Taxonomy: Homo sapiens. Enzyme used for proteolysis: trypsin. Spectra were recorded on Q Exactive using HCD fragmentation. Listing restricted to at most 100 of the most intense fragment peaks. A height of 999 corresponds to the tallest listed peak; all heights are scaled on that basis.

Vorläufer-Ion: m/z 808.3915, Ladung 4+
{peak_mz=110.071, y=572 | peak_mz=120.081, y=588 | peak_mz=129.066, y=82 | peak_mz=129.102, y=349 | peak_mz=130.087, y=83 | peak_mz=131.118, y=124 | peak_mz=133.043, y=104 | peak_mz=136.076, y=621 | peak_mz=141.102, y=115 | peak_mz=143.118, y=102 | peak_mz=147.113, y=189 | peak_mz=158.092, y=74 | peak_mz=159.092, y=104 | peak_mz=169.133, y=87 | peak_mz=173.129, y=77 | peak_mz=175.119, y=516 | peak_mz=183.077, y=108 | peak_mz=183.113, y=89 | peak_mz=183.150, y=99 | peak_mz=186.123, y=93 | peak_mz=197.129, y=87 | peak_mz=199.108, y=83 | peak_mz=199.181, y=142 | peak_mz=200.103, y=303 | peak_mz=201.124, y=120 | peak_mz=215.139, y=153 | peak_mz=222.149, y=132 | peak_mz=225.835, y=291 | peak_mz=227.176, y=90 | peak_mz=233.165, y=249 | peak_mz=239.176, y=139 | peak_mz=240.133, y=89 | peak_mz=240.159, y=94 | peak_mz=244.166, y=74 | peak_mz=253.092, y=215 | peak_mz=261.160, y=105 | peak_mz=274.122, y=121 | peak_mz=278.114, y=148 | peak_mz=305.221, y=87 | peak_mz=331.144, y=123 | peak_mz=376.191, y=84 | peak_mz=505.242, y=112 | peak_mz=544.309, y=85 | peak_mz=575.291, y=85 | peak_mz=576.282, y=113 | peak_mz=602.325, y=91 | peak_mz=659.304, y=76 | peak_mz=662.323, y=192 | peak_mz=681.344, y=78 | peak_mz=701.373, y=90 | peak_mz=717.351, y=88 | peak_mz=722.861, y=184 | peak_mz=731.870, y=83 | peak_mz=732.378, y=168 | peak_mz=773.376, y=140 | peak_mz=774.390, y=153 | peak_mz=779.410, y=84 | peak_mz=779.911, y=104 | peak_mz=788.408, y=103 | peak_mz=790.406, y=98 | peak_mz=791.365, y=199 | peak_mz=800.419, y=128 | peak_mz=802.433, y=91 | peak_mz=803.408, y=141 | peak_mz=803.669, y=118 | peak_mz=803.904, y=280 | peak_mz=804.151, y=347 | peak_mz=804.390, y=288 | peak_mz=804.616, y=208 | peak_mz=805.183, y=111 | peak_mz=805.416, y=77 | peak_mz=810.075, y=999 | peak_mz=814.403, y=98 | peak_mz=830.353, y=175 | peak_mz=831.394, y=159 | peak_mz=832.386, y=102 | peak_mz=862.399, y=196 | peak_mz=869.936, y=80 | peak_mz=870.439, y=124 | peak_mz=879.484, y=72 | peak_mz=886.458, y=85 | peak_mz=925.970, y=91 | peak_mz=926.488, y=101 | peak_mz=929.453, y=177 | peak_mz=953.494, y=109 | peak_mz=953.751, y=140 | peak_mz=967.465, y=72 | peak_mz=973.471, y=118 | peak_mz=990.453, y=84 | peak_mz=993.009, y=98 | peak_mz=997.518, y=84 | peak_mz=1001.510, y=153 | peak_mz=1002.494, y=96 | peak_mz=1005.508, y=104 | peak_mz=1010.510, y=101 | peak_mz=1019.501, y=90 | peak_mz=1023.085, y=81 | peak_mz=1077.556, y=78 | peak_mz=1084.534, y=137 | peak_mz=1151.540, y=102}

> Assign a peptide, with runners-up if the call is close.
DHLGDNRTELPLTLYLC[Carbamidomethyl]AGTQAESAQSNR
Est. probability: 99%

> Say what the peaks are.
mz,ion
175.119,y1
376.191,y3
575.291,y5
662.323,y6
791.365,y7
862.399,y8
990.453,y9
253.092,b2
1151.540,b10
576.282,b10(2+)
681.344,b12(2+)
731.870,b13(2+)
788.408,b14(2+)
869.936,b15(2+)
926.488,b16(2+)
1019.501,b28(3+)
158.092,y1-NH3
722.861,b13-H2O(2+)
779.410,b14-H2O(2+)
779.911,b14-NH3(2+)
803.904,prec-H2O(4+)
804.151,prec-NH3(4+)
110.071,Imm-H
133.043,Imm-C(cam)
136.076,Imm-Y
870.439,b15(2+) isotope

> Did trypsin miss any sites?
1 (after R7).

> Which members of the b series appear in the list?
b2, b10, b12, b13, b14, b15, b16 and b28.

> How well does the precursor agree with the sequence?
theoretical_mz=808.3928; error=-1.6 ppm.